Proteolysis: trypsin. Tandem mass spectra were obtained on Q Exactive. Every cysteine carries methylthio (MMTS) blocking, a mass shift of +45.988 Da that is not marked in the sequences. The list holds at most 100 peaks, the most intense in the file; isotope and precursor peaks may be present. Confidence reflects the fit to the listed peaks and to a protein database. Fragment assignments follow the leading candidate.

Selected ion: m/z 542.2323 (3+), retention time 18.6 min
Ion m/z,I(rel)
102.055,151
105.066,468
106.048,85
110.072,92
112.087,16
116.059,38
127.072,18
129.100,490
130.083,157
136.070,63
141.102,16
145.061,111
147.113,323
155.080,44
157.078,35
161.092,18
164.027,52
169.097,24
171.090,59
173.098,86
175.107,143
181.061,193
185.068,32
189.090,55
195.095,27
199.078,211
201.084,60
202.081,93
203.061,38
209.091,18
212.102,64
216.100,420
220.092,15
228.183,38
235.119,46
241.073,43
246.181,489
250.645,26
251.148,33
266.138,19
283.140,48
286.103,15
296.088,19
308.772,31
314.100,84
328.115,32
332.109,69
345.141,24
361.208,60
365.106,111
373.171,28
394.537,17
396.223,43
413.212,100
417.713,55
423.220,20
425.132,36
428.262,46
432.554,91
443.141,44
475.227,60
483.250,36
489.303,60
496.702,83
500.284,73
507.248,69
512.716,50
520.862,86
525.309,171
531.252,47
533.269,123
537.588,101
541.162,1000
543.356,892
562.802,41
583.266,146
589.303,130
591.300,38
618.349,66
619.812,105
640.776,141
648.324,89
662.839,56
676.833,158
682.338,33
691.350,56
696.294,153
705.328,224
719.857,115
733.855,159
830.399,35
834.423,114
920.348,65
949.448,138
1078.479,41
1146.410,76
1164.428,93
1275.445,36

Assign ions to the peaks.
y1+ +K = 147.113; y2+ +V = 246.181; y3+ +D = 361.208; y4+ +K = 489.303; y5+ +E = 618.349; y7+ +SE = 834.423; y7++ = 417.713; y8+ +D = 949.448; y8++ = 475.227; y10++ +SE = 583.266; y11++ +D = 640.776; b2+ +SQ = 216.100; b3+ +E = 345.141; y12-H2O++ = 696.294; b3-NH3+ = 328.115; b4-NH3+ = 443.141; int EDS-H2O = 314.100; int EDS = 332.109; int EKD = 373.171; E immonium = 102.055

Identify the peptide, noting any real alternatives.
1. SQEDSEDSEEKDVK (confidence 99%)

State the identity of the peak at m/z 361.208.
It is y3+ at m/z 361.208: the last 3 residues (DVK), charge 1+.